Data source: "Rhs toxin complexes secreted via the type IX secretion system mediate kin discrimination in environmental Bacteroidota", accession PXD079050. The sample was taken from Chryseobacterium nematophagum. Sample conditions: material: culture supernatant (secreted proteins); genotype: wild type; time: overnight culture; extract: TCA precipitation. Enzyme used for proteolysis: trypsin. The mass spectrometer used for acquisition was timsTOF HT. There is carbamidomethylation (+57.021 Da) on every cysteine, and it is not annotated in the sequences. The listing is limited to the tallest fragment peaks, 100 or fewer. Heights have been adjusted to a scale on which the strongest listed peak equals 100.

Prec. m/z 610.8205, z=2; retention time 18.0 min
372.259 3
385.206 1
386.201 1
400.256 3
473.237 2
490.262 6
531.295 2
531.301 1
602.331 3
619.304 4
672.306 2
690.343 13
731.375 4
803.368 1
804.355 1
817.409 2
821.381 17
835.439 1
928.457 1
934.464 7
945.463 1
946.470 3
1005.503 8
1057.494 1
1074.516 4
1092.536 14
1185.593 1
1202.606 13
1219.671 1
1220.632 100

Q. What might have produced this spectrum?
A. KSALMAESQQK, probability 99%

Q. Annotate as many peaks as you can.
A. 490.262 -> y4; 619.304 -> y5; 690.343 -> y6; 821.381 -> y7; 934.464 -> y8; 1005.503 -> y9; 1092.536 -> y10; 400.256 -> b4; 531.295 -> b5; 602.331 -> b6; 731.375 -> b7; 946.470 -> b9; 1074.516 -> b10; 386.201 -> y3-17; 473.237 -> y4-17; 803.368 -> y7-18; 804.355 -> y7-17; 928.457 -> b9-18; 1057.494 -> b10-17; 372.259 -> a4; 1220.632 -> p